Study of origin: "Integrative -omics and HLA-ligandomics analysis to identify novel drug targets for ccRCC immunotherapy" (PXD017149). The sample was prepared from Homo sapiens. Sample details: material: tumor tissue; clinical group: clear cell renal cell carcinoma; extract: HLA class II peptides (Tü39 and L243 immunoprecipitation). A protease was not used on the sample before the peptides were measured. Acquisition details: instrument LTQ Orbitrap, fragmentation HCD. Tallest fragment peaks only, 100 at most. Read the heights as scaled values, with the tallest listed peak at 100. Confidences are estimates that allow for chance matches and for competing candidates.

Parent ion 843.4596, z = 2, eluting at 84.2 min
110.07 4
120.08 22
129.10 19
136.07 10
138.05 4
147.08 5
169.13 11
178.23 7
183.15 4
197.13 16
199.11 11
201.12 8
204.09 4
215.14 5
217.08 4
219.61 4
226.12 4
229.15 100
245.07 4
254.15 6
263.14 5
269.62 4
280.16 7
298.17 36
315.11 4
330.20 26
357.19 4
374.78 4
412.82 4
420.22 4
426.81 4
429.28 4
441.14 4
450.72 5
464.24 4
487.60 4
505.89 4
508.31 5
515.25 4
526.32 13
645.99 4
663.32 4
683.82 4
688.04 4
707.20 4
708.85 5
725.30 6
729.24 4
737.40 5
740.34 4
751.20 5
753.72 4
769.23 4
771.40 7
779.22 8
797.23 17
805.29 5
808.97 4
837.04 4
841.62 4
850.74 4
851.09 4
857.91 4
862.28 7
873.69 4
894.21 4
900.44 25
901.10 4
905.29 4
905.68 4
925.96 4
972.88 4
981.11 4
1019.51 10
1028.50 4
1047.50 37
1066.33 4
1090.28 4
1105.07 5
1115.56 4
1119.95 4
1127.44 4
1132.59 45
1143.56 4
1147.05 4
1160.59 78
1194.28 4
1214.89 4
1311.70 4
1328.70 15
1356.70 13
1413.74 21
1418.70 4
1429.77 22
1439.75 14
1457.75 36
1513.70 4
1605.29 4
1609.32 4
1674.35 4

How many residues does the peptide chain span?
Peptide length = 15 residues.

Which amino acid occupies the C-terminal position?
Leucine or isoleucine, written L/I.

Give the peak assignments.
229.15: y2; 330.20: y3; 429.28: y4; 526.32: y5; 357.19: b3; 771.40: b7; 900.44: b8; 450.72: b8^2; 1047.50: b9; 1160.59: b10; 1356.70: b12; 1457.75: b13; 508.31: y5-H2O; 1311.70: y12-H2O; 515.25: b9-H2O^2; 1143.56: b10-NH3; 1439.75: b13-H2O; 1019.51: a9; 1132.59: a10; 1429.77: a13; 169.13: internal-PV-CO; 197.13: internal-PV; 199.11: internal-TP; 201.12: internal-VT; 280.16: internal-PVT-H2O; 298.17: internal-PVT; 120.08: immonium F

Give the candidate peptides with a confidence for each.
#1 RAELATEEFLPVTPI [very high]

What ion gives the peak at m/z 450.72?
m/z 450.72, ion b8^2, the first 8 residues (RAELATEE), charge 2+.

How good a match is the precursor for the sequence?
The computed m/z is 843.4591; the error is therefore +0.6 ppm.